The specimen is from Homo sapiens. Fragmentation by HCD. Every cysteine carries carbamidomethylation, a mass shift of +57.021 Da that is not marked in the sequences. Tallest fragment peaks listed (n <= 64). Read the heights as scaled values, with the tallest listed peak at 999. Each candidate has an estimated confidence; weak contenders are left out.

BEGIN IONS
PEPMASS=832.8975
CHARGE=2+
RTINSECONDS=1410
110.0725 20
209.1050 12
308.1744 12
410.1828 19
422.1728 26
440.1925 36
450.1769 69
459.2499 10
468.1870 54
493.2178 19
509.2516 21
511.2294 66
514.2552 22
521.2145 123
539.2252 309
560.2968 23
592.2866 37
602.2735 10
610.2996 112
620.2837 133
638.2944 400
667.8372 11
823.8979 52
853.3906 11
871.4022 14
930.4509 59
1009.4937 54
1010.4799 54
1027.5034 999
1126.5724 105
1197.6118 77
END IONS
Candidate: ESGGHAVPPGSETHFR
Probability correct: 90%
Elemental formula: C71H105N23O24
Explained intensity: 95%
Protein's organism: Homo sapiens
Neutral mass: 1663.780 Da
Stretches of unproven order: E1-G4, P9-E12, H14-R16
Identified fragments: y9 at 1027.50, b7 at 638.29, b6 at 539.23, b7-H2O at 620.28, b6-H2O at 521.21, a7 at 610.30, y10 at 1126.57, y11 at 1197.61, b5-H2O at 450.18, a6 at 511.23, y8 at 930.45, y9-NH3 at 1010.48, b5 at 468.19, y9-H2O at 1009.49, precursor-H2O(2+) at 823.90, a5 at 440.19, y4 at 560.30, y9(2+) at 514.26, immonium H at 110.07, internal HAV at 308.17, internal HA at 209.11, y12(2+) at 667.84, y3 at 459.25